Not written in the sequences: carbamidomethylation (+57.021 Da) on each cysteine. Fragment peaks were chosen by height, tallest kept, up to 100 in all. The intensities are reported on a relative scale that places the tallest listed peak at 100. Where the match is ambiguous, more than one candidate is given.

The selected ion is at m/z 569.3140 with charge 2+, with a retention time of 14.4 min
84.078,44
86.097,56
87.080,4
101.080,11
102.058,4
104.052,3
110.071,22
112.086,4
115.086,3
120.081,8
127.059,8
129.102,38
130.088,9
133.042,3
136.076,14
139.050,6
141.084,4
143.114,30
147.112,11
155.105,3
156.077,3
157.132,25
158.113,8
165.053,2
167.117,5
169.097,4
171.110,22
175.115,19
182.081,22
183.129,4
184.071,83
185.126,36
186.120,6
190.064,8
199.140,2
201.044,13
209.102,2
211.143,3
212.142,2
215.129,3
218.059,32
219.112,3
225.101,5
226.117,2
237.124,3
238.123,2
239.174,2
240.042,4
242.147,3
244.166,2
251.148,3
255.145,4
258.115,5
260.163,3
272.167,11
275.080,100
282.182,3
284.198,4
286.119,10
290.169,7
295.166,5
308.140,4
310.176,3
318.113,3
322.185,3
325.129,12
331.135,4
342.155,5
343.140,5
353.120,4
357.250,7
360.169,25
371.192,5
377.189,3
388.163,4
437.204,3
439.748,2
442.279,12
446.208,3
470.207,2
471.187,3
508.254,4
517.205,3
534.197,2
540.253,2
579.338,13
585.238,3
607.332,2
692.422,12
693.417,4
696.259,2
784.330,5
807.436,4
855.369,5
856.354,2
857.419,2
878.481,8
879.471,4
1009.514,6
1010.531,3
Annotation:
y1 +R	175.115
y2 +P	272.167
y4 +AV	442.279
y5 +H	579.338
y5^2	290.169
y6 +L	692.422
y7 +D	807.436
y8 +A	878.481
y8^2	439.748
y9 +M	1009.514
b4	446.208
y2-NH3	255.145
L/I immonium	86.097
M immonium	104.052
H immonium	110.071
R-NH3 immonium	112.086
Peptide: KMADLHAVPR
Certainty: 0.99
Not ruled out: nothing close
Modifications: none
Molecular formula: C49H84N16O13S
Theoretical neutral mass: 1136.6124 Da
Mass error: +0.9 ppm
Intensity explained: 19%
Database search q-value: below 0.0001
From protein: Dihydropyrimidinase-related protein 3 (Dpysl3, Q62188)
Residues: 487-496
Species: Mus musculus
Order not shown by the fragments: A7-V8

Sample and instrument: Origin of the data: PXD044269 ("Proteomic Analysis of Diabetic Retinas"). In terms of species, the sample is from Mus musculus. Recorded for this sample: strain: C57BL/6J; material: retina; extract: global proteome (no glycan enrichment). The proteins underwent trypsin digestion. The instrument used was LTQ Orbitrap Velos.